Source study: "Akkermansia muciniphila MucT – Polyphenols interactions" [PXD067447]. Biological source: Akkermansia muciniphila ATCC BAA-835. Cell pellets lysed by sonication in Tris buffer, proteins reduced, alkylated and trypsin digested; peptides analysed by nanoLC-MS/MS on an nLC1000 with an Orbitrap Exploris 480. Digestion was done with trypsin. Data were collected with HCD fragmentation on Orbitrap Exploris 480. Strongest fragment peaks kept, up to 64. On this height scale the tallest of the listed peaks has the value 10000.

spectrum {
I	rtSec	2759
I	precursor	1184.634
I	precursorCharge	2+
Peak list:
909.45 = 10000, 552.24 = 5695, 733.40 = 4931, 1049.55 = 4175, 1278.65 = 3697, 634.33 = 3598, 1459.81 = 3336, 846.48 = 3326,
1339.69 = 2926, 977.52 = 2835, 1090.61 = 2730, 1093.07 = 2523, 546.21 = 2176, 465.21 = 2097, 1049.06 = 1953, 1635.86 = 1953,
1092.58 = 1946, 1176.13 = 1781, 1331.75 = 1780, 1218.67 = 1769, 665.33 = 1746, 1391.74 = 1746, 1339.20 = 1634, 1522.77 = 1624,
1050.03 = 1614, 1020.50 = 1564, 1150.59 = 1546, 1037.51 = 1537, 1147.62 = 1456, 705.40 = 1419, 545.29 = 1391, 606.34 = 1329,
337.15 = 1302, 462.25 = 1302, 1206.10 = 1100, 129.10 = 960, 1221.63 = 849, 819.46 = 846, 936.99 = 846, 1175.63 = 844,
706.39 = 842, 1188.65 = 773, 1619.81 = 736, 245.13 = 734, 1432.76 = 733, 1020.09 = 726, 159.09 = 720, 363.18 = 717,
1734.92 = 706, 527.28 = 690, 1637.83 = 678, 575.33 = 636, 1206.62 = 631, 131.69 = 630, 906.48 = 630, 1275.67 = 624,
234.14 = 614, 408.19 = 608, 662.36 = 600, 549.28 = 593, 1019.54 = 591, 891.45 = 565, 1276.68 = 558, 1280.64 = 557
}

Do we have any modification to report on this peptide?
The answer is no.

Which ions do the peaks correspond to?
234.14 [y_2]; 337.15 [y_3]; 408.19 [y_4]; 465.21 [y_5]; 552.24 [y_6]; 665.33 [y_7]; 909.45 [y_9]; 1037.51 [y_10]; 1150.59 [y_11]; 1221.63 [y_12]; 1278.65 [y_13]; 1391.74 [y_14]; 1522.77 [y_15]; 1635.86 [y_16]; 1734.92 [y_17]; 1049.06 [y_21²⁺]; 1092.58 [y_22²⁺]; 634.33 [b_7]; 733.40 [b_8]; 846.48 [b_9]; 977.52 [b_10]; 1090.61 [b_11]; 1147.62 [b_12]; 1218.67 [b_13]; 1331.75 [b_14]; 1459.81 [b_15]; 129.10 [y_1-H2O]; 891.45 [y_9-H2O]; 1020.50 [y_10-NH3]; 606.34 [a_7]; 705.40 [a_8]; 1175.63 [prec-H2O²⁺]; 1176.13 [prec-NH3²⁺]; 245.13 [internal PF]; 363.18 [internal PAGH]; 462.25 [internal PAGHV]; 575.33 [internal PAGHVL]

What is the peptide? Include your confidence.
AISPAGHVLMLGALQPFISGACSK, high

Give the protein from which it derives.
Vitamin B12-dependent ribonucleotide reductase (Amuc_1970, B2UNR7), residues 862 to 885.

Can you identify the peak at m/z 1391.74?
The identity of the m/z 1391.74 peak is y_14: the last 14 residues (LGALQPFISGACSK), charge 1+.

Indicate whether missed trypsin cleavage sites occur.
No, none.